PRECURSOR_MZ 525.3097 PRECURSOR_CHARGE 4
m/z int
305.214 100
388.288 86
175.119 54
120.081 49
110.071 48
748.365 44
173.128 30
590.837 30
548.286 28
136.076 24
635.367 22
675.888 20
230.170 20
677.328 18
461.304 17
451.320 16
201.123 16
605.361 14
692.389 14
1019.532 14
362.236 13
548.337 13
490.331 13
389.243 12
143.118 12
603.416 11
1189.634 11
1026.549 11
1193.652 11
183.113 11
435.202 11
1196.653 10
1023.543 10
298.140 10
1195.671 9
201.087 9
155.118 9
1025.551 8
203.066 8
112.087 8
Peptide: LSDK(+304.21)GLK(+304.21)AELMER (confidence 99%)
PTMs: a TMTpro tag on K4 and a TMTpro tag on K7
Molecular formula: C79[13C]14H162N20[15N]4O27S
Mass error: -0.8 ppm
Matched intensity: 50%
From protein: Heterogeneous nuclear ribonucleoprotein U (HNRNPU, Q00839)
Residues: 25-37
Taxon: Homo sapiens
Precursor neutral mass: 2097.210 Da
Assignments: 305.21 intact tag | 175.12 y1+ | 748.37 y6+ | 173.13 a2+ | 590.84 y7++ | 548.29 y4+ | 635.37 SDK(+304.21) internal | 675.89 y9++ | 677.33 y5+ | 201.12 b2+ | 605.36 DK(+304.21)G internal | 692.39 SDK(+304.21)G internal | 603.42 K(+304.21)GL internal | 183.11 b2-H2O+ | 435.20 y3+ | 298.14 b3-H2O+ | 112.09 imm. R-NH3

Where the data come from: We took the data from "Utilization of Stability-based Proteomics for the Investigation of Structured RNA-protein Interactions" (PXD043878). Sample species: Homo sapiens. Recorded for this sample: strain: LNCaP; material: nuclear lysate. Peptides were generated by digestion with trypsin. Fragmentation: HCD; instrument: Orbitrap Exploris 480.